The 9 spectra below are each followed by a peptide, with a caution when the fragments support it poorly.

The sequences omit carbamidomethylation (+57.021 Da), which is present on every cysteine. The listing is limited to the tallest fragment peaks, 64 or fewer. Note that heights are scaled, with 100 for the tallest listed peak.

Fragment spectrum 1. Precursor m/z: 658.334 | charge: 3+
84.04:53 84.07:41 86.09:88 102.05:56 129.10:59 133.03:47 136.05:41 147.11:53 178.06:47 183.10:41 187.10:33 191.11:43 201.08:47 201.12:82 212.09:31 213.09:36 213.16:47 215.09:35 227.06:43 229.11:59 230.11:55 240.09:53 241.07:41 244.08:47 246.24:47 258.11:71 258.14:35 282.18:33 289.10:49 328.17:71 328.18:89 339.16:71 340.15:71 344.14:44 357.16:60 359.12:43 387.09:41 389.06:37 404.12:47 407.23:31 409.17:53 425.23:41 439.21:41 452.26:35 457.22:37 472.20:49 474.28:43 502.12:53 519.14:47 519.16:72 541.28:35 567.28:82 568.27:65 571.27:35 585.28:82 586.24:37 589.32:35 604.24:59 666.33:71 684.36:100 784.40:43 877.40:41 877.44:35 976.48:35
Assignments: 474.28 -> y4, 589.32 -> y5 +D, 877.40 -> y7 +CQ, 439.21 -> y7++, 976.48 -> y8 +V, 258.11 -> b2 +QE, 585.28 -> b5 +VLD, 684.36 -> b6 +V, 339.16 -> b3-H2O, 340.15 -> b3-NH3, 452.26 -> b4-H2O, 567.28 -> b5-H2O, 568.27 -> b5-NH3, 666.33 -> b6-H2O, 230.11 -> a2, 328.18 -> internal-VLD, 359.12 -> internal-QDD, 404.12 -> internal-CQD, 457.22 -> internal-EVLD, 472.20 -> internal-QDDI
Interpretation: QEVLDVLAEVCQDDIVK - good, 90%
Molecular formula: C84H141N21O31S; Share of listed intensity explained: 36%; Protein: D-alanyl carrier protein (dltC, P39579)

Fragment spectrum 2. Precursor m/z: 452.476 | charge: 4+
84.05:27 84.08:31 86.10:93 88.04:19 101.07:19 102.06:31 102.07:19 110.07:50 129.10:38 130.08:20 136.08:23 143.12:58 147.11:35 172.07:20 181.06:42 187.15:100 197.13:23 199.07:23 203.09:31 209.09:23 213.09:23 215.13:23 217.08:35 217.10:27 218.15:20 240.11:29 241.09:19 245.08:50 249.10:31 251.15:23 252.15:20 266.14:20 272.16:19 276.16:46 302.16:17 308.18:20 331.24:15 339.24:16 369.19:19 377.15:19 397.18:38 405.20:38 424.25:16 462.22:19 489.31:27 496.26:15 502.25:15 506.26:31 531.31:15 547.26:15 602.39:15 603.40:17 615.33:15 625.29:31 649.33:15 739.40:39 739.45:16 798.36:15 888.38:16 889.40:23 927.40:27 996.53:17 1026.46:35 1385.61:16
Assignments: 276.16 -> y2 +TR, 405.20 -> y3 +E, 506.26 -> y4 +T, 798.36 -> y6 +YE, 927.40 -> y7 +E, 1026.46 -> y8 +V, 272.16 -> b3 +GIT, 496.26 -> b10-H2O++, 143.12 -> a2, 102.06 -> imm(E), 110.07 -> imm(H)
Interpretation: GITISTAHVEYETETR - good, 90%
Molecular formula: C77H123N21O29; Share of listed intensity explained: 21%; Protein: Elongation factor Tu (tuf, P33166)

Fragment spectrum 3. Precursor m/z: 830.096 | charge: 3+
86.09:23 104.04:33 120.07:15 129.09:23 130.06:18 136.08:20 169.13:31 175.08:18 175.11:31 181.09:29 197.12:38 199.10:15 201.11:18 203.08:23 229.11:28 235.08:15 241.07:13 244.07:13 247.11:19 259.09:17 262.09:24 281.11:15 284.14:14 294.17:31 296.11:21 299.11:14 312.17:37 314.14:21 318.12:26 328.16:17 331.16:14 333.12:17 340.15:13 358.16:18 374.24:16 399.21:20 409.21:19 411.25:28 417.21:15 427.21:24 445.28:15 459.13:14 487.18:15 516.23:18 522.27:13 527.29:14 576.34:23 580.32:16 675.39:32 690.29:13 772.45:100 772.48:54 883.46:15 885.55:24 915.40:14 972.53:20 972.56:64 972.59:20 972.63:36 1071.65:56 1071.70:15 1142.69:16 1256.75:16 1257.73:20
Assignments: 445.28 -> y4, 576.34 -> y5 +M, 675.39 -> y6 +V, 772.45 -> y7 +P, 885.55 -> y8 +I, 972.56 -> y9 +S, 1071.65 -> y10 +V, 1142.69 -> y11 +A, 318.12 -> b3 +MAD, 358.16 -> internal-VEE, 399.21 -> internal-PVMA
Interpretation: MADPTIVEEVM[+15.9949]NAVSIPVMAKAR - good, 85%; else anything else - speculative, 15%
Molecular formula: C106H182N28O34S3; Share of listed intensity explained: 26%; Protein: Pyridoxal 5'-phosphate synthase subunit PdxS (pdxS, P37527)

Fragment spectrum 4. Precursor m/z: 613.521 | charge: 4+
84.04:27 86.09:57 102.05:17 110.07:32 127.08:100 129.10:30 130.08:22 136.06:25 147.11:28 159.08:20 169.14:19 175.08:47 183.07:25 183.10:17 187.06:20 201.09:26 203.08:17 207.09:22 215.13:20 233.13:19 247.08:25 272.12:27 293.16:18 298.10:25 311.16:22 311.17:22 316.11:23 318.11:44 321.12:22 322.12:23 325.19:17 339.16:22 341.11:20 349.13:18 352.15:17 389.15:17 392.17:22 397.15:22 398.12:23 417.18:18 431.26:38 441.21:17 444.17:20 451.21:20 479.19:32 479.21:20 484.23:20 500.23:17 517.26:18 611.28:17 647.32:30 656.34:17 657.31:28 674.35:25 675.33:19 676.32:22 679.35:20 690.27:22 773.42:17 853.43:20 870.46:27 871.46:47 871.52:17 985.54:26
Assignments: 147.11 -> y1 +K, 431.26 -> y4 +NGI, 674.35 -> y6 +QD, 773.42 -> y7 +V, 870.46 -> y8 +P, 203.08 -> b2 +AM, 318.11 -> b3 +D, 389.15 -> b4 +A, 130.08 -> y1-NH3, 656.34 -> y6-H2O, 657.31 -> y6-NH3, 853.43 -> y8-NH3, 84.04 -> imm(E-H2O), 86.09 -> imm(L/I), 102.05 -> imm(E), 110.07 -> imm(H)
Interpretation: AMDAEAGVM[+15.9949]IS[+79.9663]ASHNPVQDNGIK - tentative, 55%; else AMDAEAGVM[+15.9949]ISAS[+79.9663]HNPVQDNGIK - speculative, 35%
The peaks do not settle the modification site.
Protein: Phosphoglucosamine mutase (glmM, O34824)

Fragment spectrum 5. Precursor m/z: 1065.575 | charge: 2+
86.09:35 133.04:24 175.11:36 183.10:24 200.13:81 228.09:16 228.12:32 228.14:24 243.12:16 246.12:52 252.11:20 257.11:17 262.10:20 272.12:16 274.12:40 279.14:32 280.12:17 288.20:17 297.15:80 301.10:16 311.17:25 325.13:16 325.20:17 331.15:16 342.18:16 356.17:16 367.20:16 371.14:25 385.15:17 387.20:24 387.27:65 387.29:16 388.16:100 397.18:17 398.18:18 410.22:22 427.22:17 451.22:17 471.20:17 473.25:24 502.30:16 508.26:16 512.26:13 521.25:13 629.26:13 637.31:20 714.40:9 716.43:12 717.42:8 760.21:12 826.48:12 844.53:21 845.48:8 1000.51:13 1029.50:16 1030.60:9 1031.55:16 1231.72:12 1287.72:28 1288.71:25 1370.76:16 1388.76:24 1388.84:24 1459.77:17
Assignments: 288.20 -> y2 +LR, 387.27 -> y3 +V, 502.30 -> y4 +D, 716.43 -> y6 +TL, 1388.76 -> y13, 1459.77 -> y14 +A, 228.14 -> b2 +NI, 388.16 -> b3 +C, 826.48 -> y7-H2O, 371.14 -> b3-NH3, 387.20 -> internal-ICL, 133.04 -> imm(C(cam))
Interpretation: NICLLGATGSIGEQTLDVLR - good, 90%
Molecular formula: C90H156N26O31S; Share of listed intensity explained: 24%; Protein: 1-deoxy-D-xylulose 5-phosphate reductoisomerase (dxr, O31753)

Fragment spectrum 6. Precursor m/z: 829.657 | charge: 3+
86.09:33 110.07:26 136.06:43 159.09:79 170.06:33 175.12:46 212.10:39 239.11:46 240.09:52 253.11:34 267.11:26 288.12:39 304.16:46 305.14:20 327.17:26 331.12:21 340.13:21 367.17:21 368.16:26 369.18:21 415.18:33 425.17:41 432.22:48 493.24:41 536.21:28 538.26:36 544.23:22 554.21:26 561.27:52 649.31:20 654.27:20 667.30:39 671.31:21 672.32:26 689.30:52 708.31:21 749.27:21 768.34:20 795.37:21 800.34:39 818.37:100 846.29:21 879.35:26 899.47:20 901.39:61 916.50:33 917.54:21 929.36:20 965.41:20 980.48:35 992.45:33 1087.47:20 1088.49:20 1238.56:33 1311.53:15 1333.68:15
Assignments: 175.12 -> y1 +R, 304.16 -> y2 +E, 432.22 -> y3 +Q, 561.27 -> y4 +E, 818.37 -> y6 +EQ, 965.41 -> y7 +M[+15.9949], 538.26 -> b5, 667.30 -> b6 +E, 795.37 -> b8 +GA, 544.23 -> y4-NH3, 671.31 -> y5-H2O, 800.34 -> y6-H2O, 992.45 -> b10-H3PO4, 368.16 -> internal-ETH, 86.09 -> imm(L/I), 159.09 -> imm(W)
Interpretation: IGETHEGAS[+79.9663]QMDWM[+15.9949]EQEQER - good, 90%; else IGETHEGAS[+79.9663]QM[+15.9949]DWMEQEQER - speculative, 10%
The peaks do not settle the modification site.
Molecular formula: C97H148N29O42PS2; Share of listed intensity explained: 36%; Protein: Elongation factor G (fusA, P80868)

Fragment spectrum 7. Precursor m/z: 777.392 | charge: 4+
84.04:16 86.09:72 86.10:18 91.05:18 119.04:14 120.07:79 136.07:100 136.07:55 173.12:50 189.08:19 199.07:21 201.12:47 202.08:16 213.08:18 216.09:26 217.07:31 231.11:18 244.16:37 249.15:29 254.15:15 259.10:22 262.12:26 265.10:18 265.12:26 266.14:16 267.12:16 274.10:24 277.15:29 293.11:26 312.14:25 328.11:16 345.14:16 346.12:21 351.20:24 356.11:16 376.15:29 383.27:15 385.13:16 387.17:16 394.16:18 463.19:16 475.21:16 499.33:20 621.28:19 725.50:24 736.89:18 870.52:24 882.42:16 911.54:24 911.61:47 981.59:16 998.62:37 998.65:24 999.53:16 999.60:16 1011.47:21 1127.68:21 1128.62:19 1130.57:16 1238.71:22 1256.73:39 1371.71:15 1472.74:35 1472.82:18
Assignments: 499.33 -> y4, 725.50 -> y6 +LI, 1371.71 -> y12, 1472.74 -> y13 +T, 736.89 -> y13++, 621.28 -> b5, 136.07 -> imm(Y)
Interpretation: YLTNEFGGFIYETVTDEESGELIRVPK - tentative, 60%; else anything else - tentative, 40%

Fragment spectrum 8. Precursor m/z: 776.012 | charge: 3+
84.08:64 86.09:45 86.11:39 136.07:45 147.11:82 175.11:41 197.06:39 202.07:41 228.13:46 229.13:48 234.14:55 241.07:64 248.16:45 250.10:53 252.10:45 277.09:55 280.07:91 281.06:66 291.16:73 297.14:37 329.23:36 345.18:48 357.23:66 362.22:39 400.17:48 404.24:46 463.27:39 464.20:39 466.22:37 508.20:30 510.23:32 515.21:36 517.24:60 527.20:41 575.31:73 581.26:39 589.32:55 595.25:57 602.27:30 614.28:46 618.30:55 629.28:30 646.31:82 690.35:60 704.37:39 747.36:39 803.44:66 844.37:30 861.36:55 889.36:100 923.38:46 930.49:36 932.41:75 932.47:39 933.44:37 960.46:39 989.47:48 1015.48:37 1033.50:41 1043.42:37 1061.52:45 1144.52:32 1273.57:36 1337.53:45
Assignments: 147.11 -> y1 +K, 234.14 -> y2 +S, 575.31 -> y6, 690.35 -> y7 +D, 803.44 -> y8 +I, 357.23 -> b3 +RTV, 517.24 -> b4 +C, 889.36 -> b7 +EEN, 1337.53 -> b11, 629.28 -> b5-NH3, 329.23 -> a3, 84.08 -> imm(K-NH3), 86.09 -> imm(L/I)
Interpretation: RTVCEENATM[+15.9949]EWIDGNIGSK - good, 90%
Molecular formula: C95H152N28O36S2; Share of listed intensity explained: 25%; Protein: Iron-sulfur cluster assembly protein SufB (sufB, O32162)

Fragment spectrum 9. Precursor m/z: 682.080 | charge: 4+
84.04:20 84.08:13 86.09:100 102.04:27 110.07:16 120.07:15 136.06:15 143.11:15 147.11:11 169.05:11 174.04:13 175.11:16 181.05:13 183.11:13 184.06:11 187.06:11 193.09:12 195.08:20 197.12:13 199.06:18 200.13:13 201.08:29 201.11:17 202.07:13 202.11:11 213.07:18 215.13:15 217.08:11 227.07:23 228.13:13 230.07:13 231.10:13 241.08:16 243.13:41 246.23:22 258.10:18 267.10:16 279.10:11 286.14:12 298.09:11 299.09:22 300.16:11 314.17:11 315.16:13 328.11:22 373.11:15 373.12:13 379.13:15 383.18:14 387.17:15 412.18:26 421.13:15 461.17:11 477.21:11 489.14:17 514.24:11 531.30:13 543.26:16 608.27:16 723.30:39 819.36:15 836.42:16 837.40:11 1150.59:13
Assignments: 531.30 -> y4, 608.27 -> b5, 723.30 -> b6 +D, 836.42 -> y14-H2O++, 819.36 -> b7-NH3
Interpretation: NNEHLDILSNIAIICSEEENIER - tentative, 60%; else anything else - tentative, 40%

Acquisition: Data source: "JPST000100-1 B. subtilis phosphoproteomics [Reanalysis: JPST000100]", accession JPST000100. Species: Bacillus subtilis. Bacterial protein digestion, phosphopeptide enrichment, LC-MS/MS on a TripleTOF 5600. Proteolytic enzyme: trypsin. The instrument in this experiment was TripleTOF 5600.